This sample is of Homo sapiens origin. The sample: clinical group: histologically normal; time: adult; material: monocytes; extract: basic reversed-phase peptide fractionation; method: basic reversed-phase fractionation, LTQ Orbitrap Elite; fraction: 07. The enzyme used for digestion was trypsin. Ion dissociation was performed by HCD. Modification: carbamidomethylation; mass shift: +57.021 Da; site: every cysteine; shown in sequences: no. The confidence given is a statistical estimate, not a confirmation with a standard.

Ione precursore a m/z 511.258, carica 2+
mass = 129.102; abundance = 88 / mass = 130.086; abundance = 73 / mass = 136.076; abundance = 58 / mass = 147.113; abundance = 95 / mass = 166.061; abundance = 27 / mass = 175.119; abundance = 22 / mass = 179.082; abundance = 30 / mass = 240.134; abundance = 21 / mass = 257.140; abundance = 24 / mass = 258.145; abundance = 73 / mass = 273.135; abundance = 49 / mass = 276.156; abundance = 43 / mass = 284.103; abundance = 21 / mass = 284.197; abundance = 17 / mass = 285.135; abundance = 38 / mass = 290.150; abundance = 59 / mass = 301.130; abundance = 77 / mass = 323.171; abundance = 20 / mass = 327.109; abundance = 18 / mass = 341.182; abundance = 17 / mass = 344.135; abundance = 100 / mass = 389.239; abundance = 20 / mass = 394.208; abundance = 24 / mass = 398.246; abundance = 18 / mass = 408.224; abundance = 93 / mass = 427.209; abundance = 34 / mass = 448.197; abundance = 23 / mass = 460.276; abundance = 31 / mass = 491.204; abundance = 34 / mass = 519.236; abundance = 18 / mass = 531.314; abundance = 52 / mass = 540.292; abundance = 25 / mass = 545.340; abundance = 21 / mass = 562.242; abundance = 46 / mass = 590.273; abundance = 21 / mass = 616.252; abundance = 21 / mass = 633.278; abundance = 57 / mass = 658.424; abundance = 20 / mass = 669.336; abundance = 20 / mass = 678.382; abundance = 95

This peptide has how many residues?
Peptide length = 8 residues.

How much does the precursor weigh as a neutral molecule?
The expression (m/z − 1.00728) × 2 evaluates to 1020.501 Da.

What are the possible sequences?
[+43.0058]-YHFAALEK (prob. 99%)

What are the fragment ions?
129.102 = y(1)-H2O, 130.086 = y(1)-NH3, 136.076 = imm Y, 147.113 = y(1), 179.082 = a(1), 257.140 = HF-CO internal, 258.145 = y(2)-H2O, 276.156 = y(2), 285.135 = HF internal, 290.150 = FAA internal, 344.135 = b(2), 389.239 = y(3), 408.224 = y(7)^2, 427.209 = HFAA internal, 460.276 = y(4), 491.204 = b(3), 531.314 = y(5), 562.242 = b(4), 633.278 = b(5), 678.382 = y(6)

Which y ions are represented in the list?
y1, y2, y3, y4, y5, y6 and y7.

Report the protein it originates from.
CWF19-like protein 1 (CWF19L1, Q69YN2), residues 192 to 199.